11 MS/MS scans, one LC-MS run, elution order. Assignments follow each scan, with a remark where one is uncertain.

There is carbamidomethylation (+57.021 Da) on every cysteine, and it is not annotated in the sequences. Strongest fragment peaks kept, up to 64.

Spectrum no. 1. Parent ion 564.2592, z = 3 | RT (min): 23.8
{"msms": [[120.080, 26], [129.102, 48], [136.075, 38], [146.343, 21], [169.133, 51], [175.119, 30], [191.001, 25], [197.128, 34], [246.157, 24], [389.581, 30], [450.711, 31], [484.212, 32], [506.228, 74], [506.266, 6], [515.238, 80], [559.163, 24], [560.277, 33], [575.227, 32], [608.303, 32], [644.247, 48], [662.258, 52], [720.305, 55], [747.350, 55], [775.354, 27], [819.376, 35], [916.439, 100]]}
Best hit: REECSIPVCGQE(me)GR, more likely than not or REECSIPVCGQEGR(me), less likely
Same sequence; the site is what is uncertain.
Fragment matches (best match):
175.119 y1 +R
560.277 y5
720.305 y6 +C
819.376 y7 +V
916.439 y8 +P
575.227 b4
662.258 b5 +S
775.354 b6 +I
644.247 b5-18
747.350 a6

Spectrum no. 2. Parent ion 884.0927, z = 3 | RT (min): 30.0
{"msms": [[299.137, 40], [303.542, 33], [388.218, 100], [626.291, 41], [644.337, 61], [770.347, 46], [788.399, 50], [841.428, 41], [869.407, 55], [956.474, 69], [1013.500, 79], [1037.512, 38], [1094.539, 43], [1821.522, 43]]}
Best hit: GSPGERGEVGPAGPNGFAGPAGSAGQP(ox)GAK, about even
Fragment matches:
388.218 y4
644.337 y7 +AGQ
788.399 y9 +GS
956.474 y11 +PA
1013.500 y12 +G
299.137 b4
770.347 b8
869.407 b9 +V
1094.539 b12 +GPA
841.428 y10-18
626.291 internal-PGERGE

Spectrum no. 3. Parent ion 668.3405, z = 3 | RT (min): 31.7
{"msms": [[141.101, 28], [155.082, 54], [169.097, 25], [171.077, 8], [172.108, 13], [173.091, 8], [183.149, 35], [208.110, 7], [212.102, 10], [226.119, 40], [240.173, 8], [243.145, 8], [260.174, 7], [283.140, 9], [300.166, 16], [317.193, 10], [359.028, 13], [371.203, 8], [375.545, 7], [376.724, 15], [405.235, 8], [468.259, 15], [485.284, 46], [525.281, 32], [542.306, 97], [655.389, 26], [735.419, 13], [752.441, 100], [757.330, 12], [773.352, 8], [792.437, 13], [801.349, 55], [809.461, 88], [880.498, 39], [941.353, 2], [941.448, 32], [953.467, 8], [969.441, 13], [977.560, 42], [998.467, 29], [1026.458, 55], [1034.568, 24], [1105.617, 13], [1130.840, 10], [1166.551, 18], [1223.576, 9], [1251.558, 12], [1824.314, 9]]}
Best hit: none found

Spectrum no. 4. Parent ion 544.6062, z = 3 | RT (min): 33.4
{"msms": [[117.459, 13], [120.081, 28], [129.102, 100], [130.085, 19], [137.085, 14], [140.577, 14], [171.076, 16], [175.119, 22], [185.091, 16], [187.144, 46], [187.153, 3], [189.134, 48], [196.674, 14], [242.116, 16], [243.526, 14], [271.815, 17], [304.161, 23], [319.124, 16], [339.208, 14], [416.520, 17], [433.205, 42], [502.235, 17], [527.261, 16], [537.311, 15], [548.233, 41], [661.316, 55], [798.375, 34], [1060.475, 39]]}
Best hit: KTTLQDFHLDED(me)R, about even or KTTLQDFHLDEDR(me), less likely or KTTLQDFHLDE(me)DR, less likely
Same sequence; the site is what is uncertain.
Fragment matches (best match):
175.119 y1 +R
304.161 y2 +D(me)
433.205 y3 +E
548.233 y4 +D
661.316 y5 +L
798.375 y6 +H
1060.475 y8 +DF
120.081 imm. F

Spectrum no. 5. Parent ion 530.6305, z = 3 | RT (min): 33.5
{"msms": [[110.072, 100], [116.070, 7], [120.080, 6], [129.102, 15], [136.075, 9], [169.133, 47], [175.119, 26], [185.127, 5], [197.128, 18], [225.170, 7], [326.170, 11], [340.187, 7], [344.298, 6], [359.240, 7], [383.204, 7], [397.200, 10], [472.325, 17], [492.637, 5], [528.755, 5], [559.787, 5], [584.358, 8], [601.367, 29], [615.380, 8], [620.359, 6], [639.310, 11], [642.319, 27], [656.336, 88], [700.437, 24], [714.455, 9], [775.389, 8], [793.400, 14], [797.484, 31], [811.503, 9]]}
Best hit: R(me)LEAGDHPVELLAR, less likely or RLE(me)AGDHPVELLAR, less likely or RLEAGD(me)HPVELLAR, less likely
Same sequence; the site is what is uncertain.
Fragment matches (best match):
175.119 y1 +R
359.240 y3 +LA
472.325 y4 +L
601.367 y5 +E
700.437 y6 +V
797.484 y7 +P
656.336 b6
793.400 b7 +H
397.200 b7^2
559.787 b10^2 +PVE
639.310 b6-17
775.389 b7-18
169.133 internal-PV-28
185.127 internal-LA
197.128 internal-PV
326.170 internal-PVE
110.072 imm. H

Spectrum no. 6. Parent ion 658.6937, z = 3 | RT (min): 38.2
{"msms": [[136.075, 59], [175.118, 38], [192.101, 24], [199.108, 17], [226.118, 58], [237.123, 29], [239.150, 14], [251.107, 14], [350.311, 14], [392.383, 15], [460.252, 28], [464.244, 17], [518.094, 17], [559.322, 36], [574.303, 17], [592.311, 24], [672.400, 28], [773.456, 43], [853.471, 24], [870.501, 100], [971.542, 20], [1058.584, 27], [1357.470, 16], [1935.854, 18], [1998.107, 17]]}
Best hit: YTQKAPQVSTPTLVE(me)AAR, highly likely
Fragment matches:
175.118 y1 +R
460.252 y4 +E(me)AA
559.322 y5 +V
672.400 y6 +L
773.456 y7 +T
870.501 y8 +P
971.542 y9 +T
1058.584 y10 +S
592.311 b5
853.471 y8-17
574.303 b5-18
237.123 a2
199.108 internal-TP
226.118 internal-PQ
136.075 imm. Y

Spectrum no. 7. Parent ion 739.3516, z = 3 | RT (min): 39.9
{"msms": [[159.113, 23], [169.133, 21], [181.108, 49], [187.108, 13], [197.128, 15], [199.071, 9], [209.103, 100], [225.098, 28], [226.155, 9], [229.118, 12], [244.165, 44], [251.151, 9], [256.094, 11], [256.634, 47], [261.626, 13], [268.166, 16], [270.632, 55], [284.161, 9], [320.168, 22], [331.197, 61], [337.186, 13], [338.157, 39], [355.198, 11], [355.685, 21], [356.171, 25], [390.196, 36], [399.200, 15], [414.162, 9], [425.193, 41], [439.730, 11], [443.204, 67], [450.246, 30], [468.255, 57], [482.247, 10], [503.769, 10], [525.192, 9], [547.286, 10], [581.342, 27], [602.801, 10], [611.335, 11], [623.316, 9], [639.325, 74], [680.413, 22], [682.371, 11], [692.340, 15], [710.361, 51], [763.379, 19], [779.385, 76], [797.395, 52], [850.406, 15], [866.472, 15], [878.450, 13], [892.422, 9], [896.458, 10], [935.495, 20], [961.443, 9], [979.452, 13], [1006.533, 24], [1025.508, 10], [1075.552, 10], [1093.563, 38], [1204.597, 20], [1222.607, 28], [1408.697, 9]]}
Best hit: HAFSPVASVESAS(ph)GEVLHSPK, highly likely
Fragment matches:
244.165 y2 +PK
331.197 y3 +S
468.255 y4 +H
581.342 y5 +L
680.413 y6 +V
866.472 y8 +GE
209.103 b2 +HA
356.171 b3 +F
443.204 b4 +S
270.632 b5^2 +P
639.325 b6 +V
320.168 b6^2
710.361 b7 +A
355.685 b7^2
797.395 b8 +S
399.200 b8^2
896.458 b9 +V
1025.508 b10 +E
226.155 y2-18
450.246 y4-18
935.495 y9-98
1006.533 y10-98
503.769 y10-98^2
1093.563 y11-98
547.286 y11-98^2
1222.607 y12-98
1408.697 y14-98
425.193 b4-18
261.626 b5-18^2
779.385 b8-18
390.196 b8-18^2
878.450 b9-18
439.730 b9-18^2
181.108 a2
682.371 a7
159.113 internal-SV-28
169.133 internal-PV-28
187.108 internal-SV
197.128 internal-PV
225.098 internal-HS
229.118 internal-VE
251.151 internal-LH
268.166 internal-PVA
284.161 internal-SPV
355.198 internal-SPVA

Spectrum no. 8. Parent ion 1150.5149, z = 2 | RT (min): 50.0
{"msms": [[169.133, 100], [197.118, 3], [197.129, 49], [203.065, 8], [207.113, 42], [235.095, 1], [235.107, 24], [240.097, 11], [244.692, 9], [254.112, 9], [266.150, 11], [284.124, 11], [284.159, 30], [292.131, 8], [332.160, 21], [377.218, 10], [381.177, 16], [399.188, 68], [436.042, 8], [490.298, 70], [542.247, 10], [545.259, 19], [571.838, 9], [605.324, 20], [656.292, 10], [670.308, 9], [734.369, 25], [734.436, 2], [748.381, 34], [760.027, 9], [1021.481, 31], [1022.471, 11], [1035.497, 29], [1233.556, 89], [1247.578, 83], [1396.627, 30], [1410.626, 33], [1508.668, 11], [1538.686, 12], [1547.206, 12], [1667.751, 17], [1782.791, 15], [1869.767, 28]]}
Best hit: SFPVSDEQYPDATDE(me)DLTSR(me), about even or SFPVSDEQYPDATD(me)EDLTSR(me), less likely or SFPVSDEQYPD(me)ATDEDLTSR(me), less likely or SFPVSDE(me)QYPDATDEDLTSR(me), less likely
Same sequence; the site is what is uncertain.
Fragment matches (best match):
377.218 y3 +TSR(me)
490.298 y4 +L
605.324 y5 +D
748.381 y6 +E(me)
1035.497 y9 +ATD
1247.578 y11 +PD
1410.626 y12 +Y
1538.686 y13 +Q
1667.751 y14 +E
1782.791 y15 +D
1869.767 y16 +S
235.107 b2 +SF
332.160 b3 +P
207.113 a2
169.133 internal-PV-28
197.129 internal-PV
203.065 internal-SD
266.150 internal-PVS-18
284.124 internal-PDA
284.159 internal-PVS
292.131 internal-QY
399.188 internal-PVSD

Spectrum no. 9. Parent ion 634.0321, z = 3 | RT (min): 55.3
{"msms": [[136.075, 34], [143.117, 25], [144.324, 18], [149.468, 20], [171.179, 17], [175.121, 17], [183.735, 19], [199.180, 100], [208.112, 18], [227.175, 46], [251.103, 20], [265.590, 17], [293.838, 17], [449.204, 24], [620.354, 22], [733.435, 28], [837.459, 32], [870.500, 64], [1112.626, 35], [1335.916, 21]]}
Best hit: LIAVDYLNKHLLQGFR, highly likely
Fragment matches:
175.121 y1 +R
620.354 y5
733.435 y6 +L
870.500 y7 +H
1112.626 y9 +NK
837.459 y14^2
227.175 b2 +LI
199.180 a2
449.204 internal-AVDY
136.075 imm. Y

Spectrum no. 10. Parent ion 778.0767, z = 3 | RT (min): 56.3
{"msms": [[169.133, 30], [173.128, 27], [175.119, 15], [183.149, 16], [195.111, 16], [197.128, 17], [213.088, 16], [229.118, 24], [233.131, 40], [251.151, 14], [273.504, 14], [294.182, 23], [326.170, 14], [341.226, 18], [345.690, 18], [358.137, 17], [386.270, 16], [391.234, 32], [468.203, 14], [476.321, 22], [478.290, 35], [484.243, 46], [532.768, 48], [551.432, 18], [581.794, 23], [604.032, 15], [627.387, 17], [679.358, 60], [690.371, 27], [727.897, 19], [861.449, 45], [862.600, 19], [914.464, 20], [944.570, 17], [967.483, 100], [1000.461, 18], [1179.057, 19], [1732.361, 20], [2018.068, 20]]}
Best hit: AIRHPDYNPPPVIQNDIM(ox)LL, highly likely
Fragment matches:
478.290 b4
690.371 b6 +PD
345.690 b6^2
967.483 b8 +YN
484.243 b8^2
532.768 b9^2 +P
679.358 b12^2 +PPV
914.464 b16^2
294.182 internal-PPV
358.137 internal-QND
391.234 internal-PPPV

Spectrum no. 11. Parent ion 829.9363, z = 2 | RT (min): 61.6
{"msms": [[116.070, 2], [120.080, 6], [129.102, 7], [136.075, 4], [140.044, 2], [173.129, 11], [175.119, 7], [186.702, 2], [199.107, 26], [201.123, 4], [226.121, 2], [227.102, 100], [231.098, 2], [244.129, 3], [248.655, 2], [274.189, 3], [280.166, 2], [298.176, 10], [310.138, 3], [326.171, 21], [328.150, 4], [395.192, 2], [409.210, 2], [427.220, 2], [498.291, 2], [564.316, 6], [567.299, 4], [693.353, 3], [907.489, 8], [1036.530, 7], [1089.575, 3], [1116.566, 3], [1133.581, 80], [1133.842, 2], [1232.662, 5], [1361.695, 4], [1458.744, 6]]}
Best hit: SLPEVPETIEFE(me)VR, highly likely
Fragment matches:
175.119 y1 +R
274.189 y2 +V
564.316 y4 +FE(me)
693.353 y5 +E
907.489 y7 +TI
1036.530 y8 +E
1133.581 y9 +P
567.299 y9^2
1232.662 y10 +V
1361.695 y11 +E
1458.744 y12 +P
201.123 b2 +SL
298.176 b3 +P
427.220 b4 +E
1116.566 y9-17
280.166 b3-18
409.210 b4-18
173.129 a2
199.107 internal-PE-28
227.102 internal-PE
231.098 internal-ET
310.138 internal-PET-18
326.171 internal-PEV
328.150 internal-PET
120.080 imm. F

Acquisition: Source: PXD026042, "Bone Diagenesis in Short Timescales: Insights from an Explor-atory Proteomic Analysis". Organism: Rattus rattus. Exploratory bottom-up proteomics of rat limb bones to see how post-mortem conditions affect bone protein decay over short forensic timescales. Whole carcasses and excised fleshed limbs were exposed on a plastic surface, and defleshed bones were buried in soil. Samples were retrieved at intervals over 28 weeks, with 0-week controls. Sample conditions: material: limb bone; extract: acid-insoluble guanidine hydrochloride extract. Digestion of the proteins employed trypsin. The data come from Q Exactive HF.